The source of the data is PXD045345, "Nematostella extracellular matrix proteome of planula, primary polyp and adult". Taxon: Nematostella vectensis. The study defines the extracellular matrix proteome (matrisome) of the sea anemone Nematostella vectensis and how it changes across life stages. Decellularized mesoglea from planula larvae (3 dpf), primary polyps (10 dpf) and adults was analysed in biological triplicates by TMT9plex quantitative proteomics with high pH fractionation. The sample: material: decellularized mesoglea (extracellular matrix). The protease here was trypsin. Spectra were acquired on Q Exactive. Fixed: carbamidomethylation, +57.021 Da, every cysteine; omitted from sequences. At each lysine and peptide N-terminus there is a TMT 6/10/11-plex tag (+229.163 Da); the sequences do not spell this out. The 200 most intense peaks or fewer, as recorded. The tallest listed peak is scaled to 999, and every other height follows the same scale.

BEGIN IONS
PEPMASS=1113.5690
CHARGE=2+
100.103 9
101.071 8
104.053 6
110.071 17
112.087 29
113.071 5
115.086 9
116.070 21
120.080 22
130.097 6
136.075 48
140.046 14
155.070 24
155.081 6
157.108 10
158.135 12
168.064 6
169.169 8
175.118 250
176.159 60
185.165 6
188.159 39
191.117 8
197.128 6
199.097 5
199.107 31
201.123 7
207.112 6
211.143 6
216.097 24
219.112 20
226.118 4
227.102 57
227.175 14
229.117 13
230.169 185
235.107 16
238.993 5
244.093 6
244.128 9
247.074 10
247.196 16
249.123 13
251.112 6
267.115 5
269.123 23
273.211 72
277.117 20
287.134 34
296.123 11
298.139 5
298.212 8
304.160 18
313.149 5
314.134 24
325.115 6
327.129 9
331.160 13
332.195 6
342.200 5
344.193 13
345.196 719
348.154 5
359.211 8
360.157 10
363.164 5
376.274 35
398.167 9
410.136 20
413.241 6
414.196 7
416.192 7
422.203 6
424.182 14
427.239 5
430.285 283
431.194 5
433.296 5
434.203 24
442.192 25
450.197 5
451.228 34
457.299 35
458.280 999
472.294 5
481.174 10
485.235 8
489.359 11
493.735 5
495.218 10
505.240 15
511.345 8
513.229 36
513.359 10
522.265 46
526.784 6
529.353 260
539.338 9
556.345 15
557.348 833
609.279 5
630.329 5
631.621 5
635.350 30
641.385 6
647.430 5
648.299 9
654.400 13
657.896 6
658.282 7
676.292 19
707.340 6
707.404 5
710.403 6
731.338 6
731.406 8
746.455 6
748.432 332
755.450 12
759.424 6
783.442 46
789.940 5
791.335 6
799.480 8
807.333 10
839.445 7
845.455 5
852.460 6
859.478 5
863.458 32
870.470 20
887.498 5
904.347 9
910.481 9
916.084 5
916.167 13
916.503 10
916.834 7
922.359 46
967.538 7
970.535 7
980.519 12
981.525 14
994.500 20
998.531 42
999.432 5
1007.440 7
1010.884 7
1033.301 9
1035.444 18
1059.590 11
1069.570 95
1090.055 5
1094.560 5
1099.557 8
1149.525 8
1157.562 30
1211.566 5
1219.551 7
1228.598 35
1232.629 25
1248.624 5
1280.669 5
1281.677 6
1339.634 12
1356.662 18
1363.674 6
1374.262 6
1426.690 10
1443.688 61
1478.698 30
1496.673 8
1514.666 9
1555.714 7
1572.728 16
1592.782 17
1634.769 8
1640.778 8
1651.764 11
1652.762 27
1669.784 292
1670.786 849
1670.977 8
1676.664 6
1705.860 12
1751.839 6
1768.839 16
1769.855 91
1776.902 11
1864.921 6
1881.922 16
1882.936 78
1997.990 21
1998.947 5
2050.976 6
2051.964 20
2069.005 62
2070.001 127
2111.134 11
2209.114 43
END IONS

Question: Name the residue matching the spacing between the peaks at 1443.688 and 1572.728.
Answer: Gap: 129.040 | Match: glutamate (E) | Residue mass: 129.043

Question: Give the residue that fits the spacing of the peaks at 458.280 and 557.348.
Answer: The residue matching the gap of 99.068 is valine (V), residue mass 99.068.

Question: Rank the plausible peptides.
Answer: DLVPESQAYMDLLAFER (99%)

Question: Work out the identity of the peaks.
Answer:
- imm. Q, 101.07
- imm. M, 104.05
- imm. R-NH3, 112.09
- imm. F, 120.08
- imm. Y, 136.08
- y1-H2O, 157.11
- y1, 175.12
- AF-CO internal, 191.12
- VP internal, 197.13
- PE-CO internal, 199.11
- DL-CO internal, 201.12
- AY-CO internal, 207.11
- SQ internal, 216.10
- AF internal, 219.11
- PE internal, 227.10
- LL internal, 227.18
- DL internal, 229.12
- intact tag, 230.17
- AY internal, 235.11
- MD internal, 247.07
- FE-CO internal, 249.12
- FE internal, 277.12
- y2-NH3, 287.13
- PES-H2O internal, 296.12
- LLA internal, 298.21
- y2, 304.16
- PES internal, 314.13
- LAF internal, 332.20
- DLL internal, 342.20
- b1, 345.20
- AFE internal, 348.15
- MDL internal, 360.16
- QAY internal, 363.16
- YMD internal, 410.14
- DLLA internal, 413.24
- a2, 430.29
- y3-NH3, 434.20
- PESQ internal, 442.19
- SQAY internal, 450.20
- y3, 451.23
- b2, 458.28
- AYMD internal, 481.17
- y4-NH3, 505.24
- PESQA internal, 513.23
- y4, 522.27
- a3, 529.35
- b3-H2O, 539.34
- b3, 557.35
- y5, 635.35
- b4, 654.40
- PESQAY internal, 676.29
- y6-NH3, 731.41
- y6, 748.43
- a5, 755.45
- b5, 783.44
- y7-H2O, 845.46
- b6-H2O, 852.46
- y7, 863.46
- b6, 870.47
- a7, 970.54
- b7-H2O, 980.52
- b7-H2O isotope, 981.53
- y8, 994.50
- b7, 998.53
- b8, 1069.57
- y9, 1157.56
- y10-NH3, 1211.57
- y10, 1228.60
- b9, 1232.63
- y11-NH3, 1339.63
- y11, 1356.66
- b10, 1363.67
- y12, 1443.69
- b11, 1478.70
- y13-NH3, 1555.71
- y13, 1572.73
- y14-H2O, 1651.76
- y14-NH3, 1652.76
- y14, 1669.78
- y15-NH3, 1751.84
- y15, 1768.84
- y16-NH3, 1864.92
- y16, 1881.92

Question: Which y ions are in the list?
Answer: y1, y2, y3, y4, y5, y6, y7, y8, y9, y10, y11, y12, y13, y14, y15 and y16.

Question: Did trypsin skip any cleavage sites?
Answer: No, none.

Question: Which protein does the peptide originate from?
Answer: DM2 domain-containing protein (NEMVEDRAFT_v1g200763, A7RQW4), residues 12 to 28; the same sequence is also encoded elsewhere (other genes: 1).